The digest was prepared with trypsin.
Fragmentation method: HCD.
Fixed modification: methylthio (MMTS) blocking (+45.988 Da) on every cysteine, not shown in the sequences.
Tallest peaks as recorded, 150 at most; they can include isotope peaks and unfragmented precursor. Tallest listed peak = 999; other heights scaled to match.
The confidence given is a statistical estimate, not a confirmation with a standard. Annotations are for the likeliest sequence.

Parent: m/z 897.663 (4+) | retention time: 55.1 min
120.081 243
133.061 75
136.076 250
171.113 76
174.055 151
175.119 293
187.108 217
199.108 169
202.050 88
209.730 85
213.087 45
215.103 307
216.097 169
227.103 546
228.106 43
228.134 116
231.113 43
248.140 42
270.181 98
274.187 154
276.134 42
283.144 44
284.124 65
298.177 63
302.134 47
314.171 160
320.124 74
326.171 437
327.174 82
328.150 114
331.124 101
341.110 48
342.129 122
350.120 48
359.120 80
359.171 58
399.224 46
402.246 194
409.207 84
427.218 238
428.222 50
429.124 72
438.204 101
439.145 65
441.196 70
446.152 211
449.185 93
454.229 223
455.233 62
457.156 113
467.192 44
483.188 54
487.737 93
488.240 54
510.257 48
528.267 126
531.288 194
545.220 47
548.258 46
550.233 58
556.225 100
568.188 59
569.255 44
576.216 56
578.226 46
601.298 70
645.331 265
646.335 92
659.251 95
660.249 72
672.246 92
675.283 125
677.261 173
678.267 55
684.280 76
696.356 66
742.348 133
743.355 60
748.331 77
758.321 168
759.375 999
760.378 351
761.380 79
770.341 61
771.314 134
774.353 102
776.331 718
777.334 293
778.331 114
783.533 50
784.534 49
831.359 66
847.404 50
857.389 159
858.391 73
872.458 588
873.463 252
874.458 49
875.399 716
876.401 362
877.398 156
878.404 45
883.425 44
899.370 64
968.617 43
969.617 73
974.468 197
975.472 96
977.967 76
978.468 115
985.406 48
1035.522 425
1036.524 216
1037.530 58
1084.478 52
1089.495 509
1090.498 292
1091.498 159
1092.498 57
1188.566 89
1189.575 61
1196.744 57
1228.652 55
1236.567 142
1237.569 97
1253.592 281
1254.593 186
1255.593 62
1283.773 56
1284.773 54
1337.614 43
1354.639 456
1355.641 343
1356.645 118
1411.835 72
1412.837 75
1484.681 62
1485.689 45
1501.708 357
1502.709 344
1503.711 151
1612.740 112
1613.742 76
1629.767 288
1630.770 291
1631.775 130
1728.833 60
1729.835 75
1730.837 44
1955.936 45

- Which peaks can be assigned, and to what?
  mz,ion
759.38,y6+
776.33,b7+
875.40,b8+
872.46,y7+
227.10,int(PE)
1089.50,b10+
1354.64,y10+
326.17,int(PEV)
1035.52,y8+
876.40,b8+ M+1
1501.71,y11+
760.38,y6+ M+1
1502.71,y11+ M+1
1355.64,y10+ M+1
215.10,int(VD)
175.12,y1+
777.33,b7+ M+1
1090.50,b10+ M+1
1630.77,y12+ M+1
1629.77,y12+
1253.59,y9+
645.33,y5+
873.46,y7+ M+1
136.08,Y immonium
120.08,F immonium
427.22,b4+
454.23,int(PEVQ)
187.11,int(VS)
1036.52,y8+ M+1
446.15,int(SQDD)
974.47,b9+
402.25,y3+
531.29,y4+
1254.59,y9+ M+1
677.26,b6+
216.10,int(SQ)
199.11,b2+
758.32,b7-H2O+
314.17,int(VVD)
857.39,b8-H2O+
1091.50,b10+ M+2
877.40,b8+ M+2
274.19,y2+
1503.71,y11+ M+2
1236.57,y9-NH3+
742.35,y6-NH3+
1631.78,y12+ M+2
528.27,b5+
675.28,int(PEVTCV)
342.13,int(DPE)
1356.65,y10+ M+2
228.13,int(VQ)
978.47,y15++ M+1
328.15,b3+
778.33,b7+ M+2
457.16,int(DDPE)
1612.74,y12-NH3+
331.12,int(SQD)
1237.57,y9-NH3+ M+1
975.47,b9+ M+1
659.25,b6-H2O+
449.19,int(VTCV)
646.34,y5+ M+1
1188.57,b11+
409.21,b4-H2O+
327.17,int(PEV) M+1
359.12,int(QDD)
761.38,y6+ M+2
1613.74,y12-NH3+ M+1
171.11,a2+
977.97,y15++
1729.84,y13+ M+1
320.12,int(TW[+31.9898])
858.39,b8-H2O+ M+1
660.25,b6-H2O+ M+1
601.30,int(PEVQF)
441.20,int(DPEV)
284.12,int(DVS-H2O)
1484.68,y11-NH3+
455.23,int(PEVQ) M+1
1255.59,y9+ M+2
1189.58,b11+ M+1
1728.83,y13+
743.36,y6-NH3+ M+1
1037.53,y8+ M+2
1092.50,b10+ M+3
576.22,int(PEVTC)
678.27,b6+ M+1
483.19,int(TW[+31.9898]Y)
1084.48,y17-NH3++
428.22,b4+ M+1
847.40,a8+
874.46,y7+ M+2
510.26,b5-H2O+
350.12,int(VTC)
302.13,int(DVS)
399.22,a4+
878.40,b8+ M+3
213.09,int(DP)
1485.69,y11-NH3+ M+1
1730.84,y13+ M+2
467.19,int(FTW[+31.9898])
1337.61,y10-NH3+
228.11,int(PE) M+1
276.13,int(QF)
248.14,int(QF-CO)

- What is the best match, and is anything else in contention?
  TPEVTCVVVDVSQDDPEVQFTW[+31.9898]YINNEQVR [90%]

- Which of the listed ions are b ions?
  b2, b3, b4, b5, b6, b7, b8, b9, b10 and b11.

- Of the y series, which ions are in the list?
  y1, y2, y3, y4, y5, y6, y7, y8, y9, y10, y11, y12, y13 and y15.

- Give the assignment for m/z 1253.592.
  The signal at m/z 1253.592 corresponds to y9+, namely the last 9 residues (WYINNEQVR), charge 1+.